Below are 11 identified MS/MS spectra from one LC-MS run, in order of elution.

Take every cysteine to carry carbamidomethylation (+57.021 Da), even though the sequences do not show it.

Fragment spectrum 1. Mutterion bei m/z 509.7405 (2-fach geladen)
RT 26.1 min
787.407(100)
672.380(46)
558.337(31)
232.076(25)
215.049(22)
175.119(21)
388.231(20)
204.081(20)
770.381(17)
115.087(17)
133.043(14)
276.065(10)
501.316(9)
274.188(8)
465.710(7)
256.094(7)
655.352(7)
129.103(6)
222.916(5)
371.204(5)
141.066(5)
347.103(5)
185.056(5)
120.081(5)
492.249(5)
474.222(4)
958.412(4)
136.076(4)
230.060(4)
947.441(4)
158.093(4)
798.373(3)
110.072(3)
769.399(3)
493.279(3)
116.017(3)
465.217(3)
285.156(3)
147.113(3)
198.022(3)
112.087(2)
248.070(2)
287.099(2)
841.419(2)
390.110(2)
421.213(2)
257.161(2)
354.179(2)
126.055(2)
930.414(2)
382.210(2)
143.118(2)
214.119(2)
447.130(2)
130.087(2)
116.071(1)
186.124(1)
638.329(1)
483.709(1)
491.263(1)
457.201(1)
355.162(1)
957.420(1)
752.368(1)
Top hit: ACDNGLNVR
How sure: 99%
Modifications: only the fixed ones
Molecular formula: C39H67N15O15S
Precursor mass error: +0.3 ppm
Share of listed intensity explained: 75%
Cleavages seen: 8 of 8
Protein match: Protein phosphatase PTC7 homolog (PPTC7, Q8NI37)
Peak identities: 175.119 y1, 274.188 y2, 388.231 y3, 501.316 y4, 558.337 y5, 672.380 y6, 787.407 y7, 947.441 y8, 474.222 y8²⁺, 232.076 b2, 347.103 b3, 158.093 y1-NH3, 257.161 y2-NH3, 371.204 y3-NH3, 655.352 y6-NH3, 769.399 y7-H2O, 770.381 y7-NH3, 930.414 y8-NH3, 465.217 y8-H2O²⁺, 465.710 y8-NH3²⁺, 204.081 a2, 186.124 int. NV-CO, 214.119 int. NV, 248.070 int. CD-CO, 276.065 int. CD, 285.156 int. NGL, 287.099 int. DNG, 390.110 int. CDN, 447.130 int. CDNG, 112.087 imm. R-NH3, 133.043 imm. C(cam)

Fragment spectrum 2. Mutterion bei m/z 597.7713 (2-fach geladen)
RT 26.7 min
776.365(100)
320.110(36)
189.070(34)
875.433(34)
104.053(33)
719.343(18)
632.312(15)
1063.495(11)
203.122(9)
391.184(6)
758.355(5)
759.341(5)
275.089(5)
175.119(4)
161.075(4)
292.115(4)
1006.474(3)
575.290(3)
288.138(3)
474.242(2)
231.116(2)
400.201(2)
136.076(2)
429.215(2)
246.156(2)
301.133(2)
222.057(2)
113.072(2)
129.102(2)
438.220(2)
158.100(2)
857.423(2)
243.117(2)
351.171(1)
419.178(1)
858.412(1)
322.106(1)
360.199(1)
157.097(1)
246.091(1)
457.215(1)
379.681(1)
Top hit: MGMVGSGTNNAR
How sure: 99%
Modifications: none
Molecular formula: C45H79N17O17S2
Precursor mass error: -0.1 ppm
Share of listed intensity explained: 95%
Cleavages seen: 11 of 11
Protein match: 26S proteasome non-ATPase regulatory subunit 2 (PSMD2, Q13200)
Peak identities: 175.119 y1, 246.156 y2, 360.199 y3, 474.242 y4, 575.290 y5, 632.312 y6, 719.343 y7, 776.365 y8, 875.433 y9, 438.220 y9²⁺, 1006.474 y10, 1063.495 y11, 189.070 b2, 320.110 b3, 419.178 b4, 457.215 y4-NH3, 351.171 y7-H2O²⁺, 758.355 y8-H2O, 759.341 y8-NH3, 379.681 y8-H2O²⁺, 857.423 y9-H2O, 858.412 y9-NH3, 429.215 y9-H2O²⁺, 161.075 a2, 292.115 a3, 391.184 a4, 129.102 int. VG-CO, 157.097 int. VG, 203.122 int. MV-CO, 231.116 int. MV, 288.138 int. GMV, 104.053 imm. M

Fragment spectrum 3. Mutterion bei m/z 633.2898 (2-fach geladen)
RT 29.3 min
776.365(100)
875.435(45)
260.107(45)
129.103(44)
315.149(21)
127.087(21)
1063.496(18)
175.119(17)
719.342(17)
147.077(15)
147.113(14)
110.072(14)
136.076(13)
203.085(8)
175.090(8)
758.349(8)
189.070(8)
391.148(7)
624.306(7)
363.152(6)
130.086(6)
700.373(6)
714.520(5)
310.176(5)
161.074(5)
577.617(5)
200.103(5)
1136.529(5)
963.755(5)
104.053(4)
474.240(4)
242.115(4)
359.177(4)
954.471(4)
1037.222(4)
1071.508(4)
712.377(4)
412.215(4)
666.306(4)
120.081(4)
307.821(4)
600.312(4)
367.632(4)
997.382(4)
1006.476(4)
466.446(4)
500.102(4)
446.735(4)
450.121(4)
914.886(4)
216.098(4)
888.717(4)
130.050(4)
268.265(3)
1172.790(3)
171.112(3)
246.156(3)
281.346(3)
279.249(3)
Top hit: AMGMVGSGTNNAR
How sure: 99%
Modifications: none
Molecular formula: C48H84N18O18S2
Precursor mass error: -0.2 ppm
Share of listed intensity explained: 52%
Cleavages seen: 8 of 12
Protein match: 26S proteasome non-ATPase regulatory subunit 2 (PSMD2, Q13200)
Peak identities: 175.119 y1, 246.156 y2, 474.240 y4, 719.342 y7, 776.365 y8, 875.435 y9, 1006.476 y10, 1063.496 y11, 203.085 b2, 260.107 b3, 391.148 b4, 758.349 y8-H2O, 175.090 a2, 363.152 a4, 161.074 int. MG-CO, 189.070 int. MG, 216.098 int. TN, 104.053 imm. M

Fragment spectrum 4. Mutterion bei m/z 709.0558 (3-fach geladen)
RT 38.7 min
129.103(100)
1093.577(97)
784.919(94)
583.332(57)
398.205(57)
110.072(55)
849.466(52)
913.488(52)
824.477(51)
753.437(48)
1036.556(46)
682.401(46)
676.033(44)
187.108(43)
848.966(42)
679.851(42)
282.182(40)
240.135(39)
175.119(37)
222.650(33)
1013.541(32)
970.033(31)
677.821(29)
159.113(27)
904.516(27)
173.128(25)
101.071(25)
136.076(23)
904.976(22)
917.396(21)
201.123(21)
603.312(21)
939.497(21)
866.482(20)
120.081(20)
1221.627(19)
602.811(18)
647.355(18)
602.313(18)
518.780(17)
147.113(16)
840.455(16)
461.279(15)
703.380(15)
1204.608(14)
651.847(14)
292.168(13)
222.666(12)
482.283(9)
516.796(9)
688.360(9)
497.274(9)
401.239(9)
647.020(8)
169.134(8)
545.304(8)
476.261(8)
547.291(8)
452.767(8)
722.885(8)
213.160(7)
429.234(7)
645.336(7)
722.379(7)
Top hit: VSIEKPIHQGPDAAVTGHIR
How sure: 99%
Modifications: none
Molecular formula: C93H153N29O28
Precursor mass error: +0.7 ppm
Share of listed intensity explained: 75%
Cleavages seen: 16 of 19
Protein match: Coatomer subunit beta (COPB1, P53618)
Peak identities: 175.119 y1, 482.283 y4, 583.332 y5, 292.168 y5²⁺, 682.401 y6, 753.437 y7, 824.477 y8, 939.497 y9, 1036.556 y10, 518.780 y10²⁺, 1093.577 y11, 547.291 y11²⁺, 1221.627 y12, 679.851 y13²⁺, 784.919 y15²⁺, 848.966 y16²⁺, 913.488 y17²⁺, 970.033 y18²⁺, 647.020 y18³⁺, 1013.541 y19²⁺, 676.033 y19³⁺, 187.108 b2, 429.234 b4, 904.516 b8, 452.767 b8²⁺, 516.796 b9²⁺, 545.304 b10²⁺, 722.379 b14²⁺, 1204.608 y12-NH3, 602.313 y12-H2O²⁺, 602.811 y12-NH3²⁺, 840.455 y16-NH3²⁺, 904.976 y17-NH3²⁺, 282.182 b3-H2O, 159.113 a2, 401.239 a4, 703.380 precursor-NH3³⁺, 173.128 int. SI-CO, 201.123 int. SI, 476.261 int. PIHQ, 101.071 imm. Q, 110.072 imm. H, 603.312 y12-NH3²⁺ M+1, 647.355 y18³⁺ M+1, 722.885 b14²⁺ M+1, 849.466 y16²⁺ M+1

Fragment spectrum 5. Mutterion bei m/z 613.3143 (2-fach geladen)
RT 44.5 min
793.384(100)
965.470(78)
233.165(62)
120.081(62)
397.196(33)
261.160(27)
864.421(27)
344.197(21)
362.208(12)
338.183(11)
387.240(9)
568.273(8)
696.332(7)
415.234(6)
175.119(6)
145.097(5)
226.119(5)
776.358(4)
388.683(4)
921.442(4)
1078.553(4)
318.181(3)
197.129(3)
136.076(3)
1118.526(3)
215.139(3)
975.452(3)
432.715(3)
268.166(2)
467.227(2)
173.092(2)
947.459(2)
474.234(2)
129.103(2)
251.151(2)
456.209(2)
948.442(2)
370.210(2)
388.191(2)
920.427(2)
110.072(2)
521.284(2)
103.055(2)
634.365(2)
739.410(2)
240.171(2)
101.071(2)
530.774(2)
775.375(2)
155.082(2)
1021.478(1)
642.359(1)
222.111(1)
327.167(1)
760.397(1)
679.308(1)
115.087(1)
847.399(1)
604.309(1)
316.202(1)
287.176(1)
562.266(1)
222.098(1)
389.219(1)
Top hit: FLTAPQTEYR
How sure: 99%
Modifications: none
Molecular formula: C56H84N14O17
Precursor mass error: +0.1 ppm
Share of listed intensity explained: 90%
Cleavages seen: 9 of 9
Protein match: UDP-glucuronosyltransferase 1A6 (UGT1A6, P19224)
Peak identities: 175.119 y1, 338.183 y2, 467.227 y3, 568.273 y4, 696.332 y5, 793.384 y6, 397.196 y6²⁺, 864.421 y7, 432.715 y7²⁺, 965.470 y8, 1078.553 y9, 261.160 b2, 362.208 b3, 679.308 y5-NH3, 775.375 y6-H2O, 776.358 y6-NH3, 388.191 y6-H2O²⁺, 388.683 y6-NH3²⁺, 847.399 y7-NH3, 947.459 y8-H2O, 948.442 y8-NH3, 474.234 y8-H2O²⁺, 530.774 y9-H2O²⁺, 344.197 b3-H2O, 415.234 b4-H2O, 233.165 a2, 604.309 precursor-H2O²⁺, 145.097 int. TA-CO, 155.082 int. TA-H2O, 173.092 int. TA, 197.129 int. LT-H2O, 215.139 int. LT, 226.119 int. PQ, 327.167 int. PQT, 456.209 int. PQTE, 101.071 imm. Q, 120.081 imm. F, 136.076 imm. Y

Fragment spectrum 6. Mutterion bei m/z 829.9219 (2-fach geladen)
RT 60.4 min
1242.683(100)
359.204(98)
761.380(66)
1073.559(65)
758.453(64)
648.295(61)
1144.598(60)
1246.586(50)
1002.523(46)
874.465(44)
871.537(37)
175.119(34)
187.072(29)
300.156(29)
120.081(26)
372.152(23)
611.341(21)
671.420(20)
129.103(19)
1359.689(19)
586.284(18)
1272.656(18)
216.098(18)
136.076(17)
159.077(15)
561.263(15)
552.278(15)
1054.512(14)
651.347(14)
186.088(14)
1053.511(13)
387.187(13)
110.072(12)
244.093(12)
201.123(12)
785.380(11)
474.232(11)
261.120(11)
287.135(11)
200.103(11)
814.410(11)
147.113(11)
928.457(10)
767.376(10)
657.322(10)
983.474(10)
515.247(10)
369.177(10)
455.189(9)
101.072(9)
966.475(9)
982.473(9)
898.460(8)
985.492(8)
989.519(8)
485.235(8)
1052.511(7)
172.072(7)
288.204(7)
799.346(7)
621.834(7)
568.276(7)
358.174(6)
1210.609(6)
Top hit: ADISQAAQILSSDPSR
How sure: 99%
Modifications: none
Molecular formula: C68H115N21O27
Precursor mass error: +1.3 ppm
Share of listed intensity explained: 56%
Cleavages seen: 13 of 15
Protein match: Lamina-associated polypeptide 2, isoform alpha (TMPO, P42166)
Peak identities: 175.119 y1, 359.204 y3, 474.232 y4, 561.263 y5, 648.295 y6, 761.380 y7, 874.465 y8, 1002.523 y9, 1073.559 y10, 1144.598 y11, 1272.656 y12, 1359.689 y13, 187.072 b2, 300.156 b3, 387.187 b4, 515.247 b5, 586.284 b6, 657.322 b7, 785.380 b8, 898.460 b9, 985.492 y9-NH3, 369.177 b4-H2O, 568.276 b6-H2O, 767.376 b8-H2O, 159.077 a2, 200.103 int. QA, 201.123 int. IS, 216.098 int. SQ, 287.135 int. SQA, 358.174 int. SQAA, 101.072 imm. Q

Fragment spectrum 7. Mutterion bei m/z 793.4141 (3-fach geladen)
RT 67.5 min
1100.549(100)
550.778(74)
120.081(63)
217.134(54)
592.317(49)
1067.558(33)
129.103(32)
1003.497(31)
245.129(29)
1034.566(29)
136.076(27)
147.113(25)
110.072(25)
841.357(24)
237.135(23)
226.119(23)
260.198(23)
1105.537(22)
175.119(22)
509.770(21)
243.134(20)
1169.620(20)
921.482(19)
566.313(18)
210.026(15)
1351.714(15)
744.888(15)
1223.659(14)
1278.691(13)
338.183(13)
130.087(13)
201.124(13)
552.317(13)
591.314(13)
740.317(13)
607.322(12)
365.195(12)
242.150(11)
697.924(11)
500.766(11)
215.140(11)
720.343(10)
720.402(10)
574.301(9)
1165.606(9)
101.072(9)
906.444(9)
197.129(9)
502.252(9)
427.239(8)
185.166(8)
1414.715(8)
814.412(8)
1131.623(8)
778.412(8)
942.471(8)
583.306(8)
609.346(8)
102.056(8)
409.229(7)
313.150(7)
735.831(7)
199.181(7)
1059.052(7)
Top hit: FPPSATLHLSNIPPSVSEEDLK
How sure: 90%
Modifications: none
Molecular formula: C107H168N26O35
Precursor mass error: +1.7 ppm
Share of listed intensity explained: 53%
Cleavages seen: 9 of 21
Protein match: Polypyrimidine tract-binding protein 1 (PTBP1, P26599)
Peak identities: 147.113 y1, 260.198 y2, 720.343 y6, 906.444 y8, 1003.497 y9, 502.252 y9²⁺, 1100.549 y10, 550.778 y10²⁺, 607.322 y11²⁺, 1414.715 y13, 1067.558 y20²⁺, 245.129 b2, 1165.606 b11, 583.306 b11²⁺, 1278.691 b12, 129.103 y1-H2O, 130.087 y1-NH3, 1059.052 y20-NH3²⁺, 574.301 b11-H2O²⁺, 217.134 a2, 197.129 int. TL-H2O, 201.124 int. LS, 215.140 int. TL, 338.183 int. HLS, 102.056 imm. E, 110.072 imm. H, 120.081 imm. F

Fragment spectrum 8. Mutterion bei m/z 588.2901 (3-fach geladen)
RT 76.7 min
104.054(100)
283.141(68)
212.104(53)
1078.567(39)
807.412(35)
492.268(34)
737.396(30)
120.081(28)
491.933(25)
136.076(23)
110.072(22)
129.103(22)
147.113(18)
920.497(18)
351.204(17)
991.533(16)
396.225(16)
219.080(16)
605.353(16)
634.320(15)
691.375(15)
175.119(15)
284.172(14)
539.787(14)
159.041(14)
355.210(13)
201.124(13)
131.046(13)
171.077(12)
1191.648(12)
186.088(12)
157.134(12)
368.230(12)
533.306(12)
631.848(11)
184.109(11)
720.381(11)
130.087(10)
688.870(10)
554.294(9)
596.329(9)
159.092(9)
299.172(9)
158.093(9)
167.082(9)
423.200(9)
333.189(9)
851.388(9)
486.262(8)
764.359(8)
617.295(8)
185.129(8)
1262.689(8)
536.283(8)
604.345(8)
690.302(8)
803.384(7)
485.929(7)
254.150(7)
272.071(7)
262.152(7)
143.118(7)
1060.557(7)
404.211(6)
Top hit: [Carbamyl]-DMPNALSALSDLHAHK
How sure: 99%
Modifications: carbamylation on the N-terminus
Molecular formula: C74H119N23O25S
Precursor mass error: +0.9 ppm
Share of listed intensity explained: 72%
Cleavages seen: 15 of 15
Protein match: Hemoglobin subunit alpha (HBA1, P69905)
Peak identities: 147.113 y1, 284.172 y2, 355.210 y3, 492.268 y4, 605.353 y5, 720.381 y6, 807.412 y7, 404.211 y7²⁺, 920.497 y8, 991.533 y9, 1078.567 y10, 539.787 y10²⁺, 1191.648 y11, 596.329 y11²⁺, 1262.689 y12, 631.848 y12²⁺, 688.870 y13²⁺, 737.396 y14²⁺, 491.933 y14³⁺, 159.041 b1, 129.103 y1-H2O, 130.087 y1-NH3, 1060.557 y10-H2O, 272.071 b2-H2O, 131.046 a1, 157.134 int. AL-CO, 158.093 int. NA-CO, 184.109 int. PN-CO, 185.129 int. AL, 186.088 int. NA, 201.124 int. LS, 212.104 int. PN, 283.141 int. PNA, 299.172 int. NAL, 396.225 int. PNAL, 554.294 int. PNALSA, 104.054 imm. M, 110.072 imm. H

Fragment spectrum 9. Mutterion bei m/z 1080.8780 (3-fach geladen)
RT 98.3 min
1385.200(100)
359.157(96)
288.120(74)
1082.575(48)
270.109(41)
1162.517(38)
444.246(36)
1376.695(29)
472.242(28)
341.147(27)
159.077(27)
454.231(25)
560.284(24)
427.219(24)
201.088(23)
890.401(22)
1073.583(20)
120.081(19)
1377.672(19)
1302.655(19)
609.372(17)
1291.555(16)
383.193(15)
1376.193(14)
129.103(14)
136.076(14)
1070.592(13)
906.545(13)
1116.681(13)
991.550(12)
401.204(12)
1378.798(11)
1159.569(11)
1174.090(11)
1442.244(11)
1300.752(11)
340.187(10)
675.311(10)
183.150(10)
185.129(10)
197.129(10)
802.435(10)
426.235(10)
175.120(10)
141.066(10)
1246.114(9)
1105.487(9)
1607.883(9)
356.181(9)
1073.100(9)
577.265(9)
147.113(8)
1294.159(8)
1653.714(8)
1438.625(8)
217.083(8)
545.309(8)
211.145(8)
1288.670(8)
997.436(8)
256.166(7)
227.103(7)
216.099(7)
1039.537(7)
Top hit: ASEALPELLRPVTPITNFEGSQSQDHSGIF
How sure: 90%
Modifications: none
Molecular formula: C143H222N38O48
Precursor mass error: +0.7 ppm
Share of listed intensity explained: 67%
Cleavages seen: 12 of 29
Protein match: STE20-related kinase adapter protein alpha (STRADA, Q7RTN6)
Peak identities: 560.284 y5, 675.311 y6, 890.401 y8, 1105.487 y10, 1162.517 y11, 1291.555 y12, 1438.625 y13, 1653.714 y15, 1385.200 y25²⁺, 159.077 b2, 288.120 b3, 359.157 b4, 472.242 b5, 1376.193 y25-H2O²⁺, 1376.695 y25-NH3²⁺, 141.066 b2-H2O, 270.109 b3-H2O, 341.147 b4-H2O, 454.231 b5-H2O, 444.246 a5, 183.150 int. LP-CO, 185.129 int. AL, 197.129 int. PV, 201.088 int. EA, 211.145 int. LP, 216.099 int. TN, 217.083 int. SE, 227.103 int. PE, 340.187 int. LPE, 401.204 int. SEAL, 426.235 int. PITN, 609.372 int. PELLR, 120.081 imm. F

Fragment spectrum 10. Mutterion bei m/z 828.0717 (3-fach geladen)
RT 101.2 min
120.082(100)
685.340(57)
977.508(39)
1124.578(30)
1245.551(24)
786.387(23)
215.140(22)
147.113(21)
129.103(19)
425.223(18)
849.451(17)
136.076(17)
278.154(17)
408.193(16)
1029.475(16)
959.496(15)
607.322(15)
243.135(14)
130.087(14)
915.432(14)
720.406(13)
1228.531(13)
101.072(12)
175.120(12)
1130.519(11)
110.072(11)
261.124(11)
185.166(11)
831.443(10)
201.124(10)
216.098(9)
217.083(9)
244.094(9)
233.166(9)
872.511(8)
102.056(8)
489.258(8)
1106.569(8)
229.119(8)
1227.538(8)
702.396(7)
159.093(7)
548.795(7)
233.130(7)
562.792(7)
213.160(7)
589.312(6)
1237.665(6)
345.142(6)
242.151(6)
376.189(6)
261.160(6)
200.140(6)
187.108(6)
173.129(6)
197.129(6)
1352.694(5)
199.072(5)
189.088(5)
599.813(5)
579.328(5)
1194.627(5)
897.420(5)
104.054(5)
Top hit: Q[Deamidated]LINHIEQFLDTNETPYFMK
How sure: 95%
Modifications: deamidation on Q1
Molecular formula: C113H168N26O35S
Precursor mass error: +1.9 ppm
Share of listed intensity explained: 89%
Cleavages seen: 15 of 19
Protein match: X-ray repair cross-complementing protein 5 (XRCC5, P13010)
Peak identities: 147.113 y1, 278.154 y2, 425.223 y3, 685.340 y5, 786.387 y6, 915.432 y7, 1029.475 y8, 1130.519 y9, 1245.551 y10, 243.135 b2, 607.322 b5, 720.406 b6, 849.451 b7, 977.508 b8, 489.258 b8²⁺, 1124.578 b9, 562.792 b9²⁺, 1237.665 b10, 1352.694 b11, 129.103 y1-H2O, 130.087 y1-NH3, 261.124 y2-NH3, 408.193 y3-NH3, 897.420 y7-H2O, 1227.538 y10-H2O, 1228.531 y10-NH3, 589.312 b5-H2O, 702.396 b6-H2O, 831.443 b7-H2O, 959.496 b8-H2O, 1106.569 b9-H2O, 102.056 a1, 215.140 a2, 579.328 a5, 189.088 int. DT-CO, 199.072 int. DT-H2O, 201.124 int. LD-CO, 216.098 int. TN, 217.083 int. DT, 229.119 int. LD, 233.166 int. FL-CO, 244.094 int. NE, 261.160 int. FL, 345.142 int. TNE, 376.189 int. FLD, 101.072 imm. Q, 104.054 imm. M, 110.072 imm. H, 120.082 imm. F, 136.076 imm. Y

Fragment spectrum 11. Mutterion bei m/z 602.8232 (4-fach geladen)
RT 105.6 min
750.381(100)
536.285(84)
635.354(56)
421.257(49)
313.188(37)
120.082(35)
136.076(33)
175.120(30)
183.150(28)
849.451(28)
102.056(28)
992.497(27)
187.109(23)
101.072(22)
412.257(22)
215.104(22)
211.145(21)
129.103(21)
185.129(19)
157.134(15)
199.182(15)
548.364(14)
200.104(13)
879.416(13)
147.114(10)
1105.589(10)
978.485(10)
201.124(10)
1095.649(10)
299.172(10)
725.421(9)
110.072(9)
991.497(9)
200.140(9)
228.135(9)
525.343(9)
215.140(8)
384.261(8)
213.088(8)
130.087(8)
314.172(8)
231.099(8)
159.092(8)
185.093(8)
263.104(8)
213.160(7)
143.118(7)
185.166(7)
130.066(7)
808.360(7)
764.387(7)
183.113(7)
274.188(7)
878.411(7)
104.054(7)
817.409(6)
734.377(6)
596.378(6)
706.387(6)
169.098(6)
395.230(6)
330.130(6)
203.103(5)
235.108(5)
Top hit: IAQVLAELKEYATEVDVDFVR
How sure: 99%
Modifications: none
Molecular formula: C109H174N26O35
Precursor mass error: +0.1 ppm
Share of listed intensity explained: 73%
Cleavages seen: 15 of 20
Peak identities: 175.120 y1, 274.188 y2, 421.257 y3, 536.285 y4, 635.354 y5, 750.381 y6, 849.451 y7, 978.485 y8, 185.129 b2, 313.188 b3, 412.257 b4, 525.343 b5, 596.378 b6, 725.421 b7, 1095.649 b10, 395.230 b4-NH3, 157.134 a2, 384.261 a4, 185.166 int. VL-CO, 187.109 int. VD-CO, 200.104 int. AQ, 200.140 int. QV-CO, 203.103 int. TE-CO, 213.088 int. TE-H2O, 213.160 int. VL, 215.104 int. VD, 228.135 int. QV, 231.099 int. TE, 235.108 int. YA, 263.104 int. DF, 299.172 int. AQV, 314.172 int. LAE, 330.130 int. DVD, 101.072 imm. Q, 102.056 imm. E, 120.082 imm. F, 136.076 imm. Y

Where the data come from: The sample is from Homo sapiens. Sample details: material: bladder tissue; method: LC-MS/MS, Q Exactive HF. Fragmentation technique: HCD.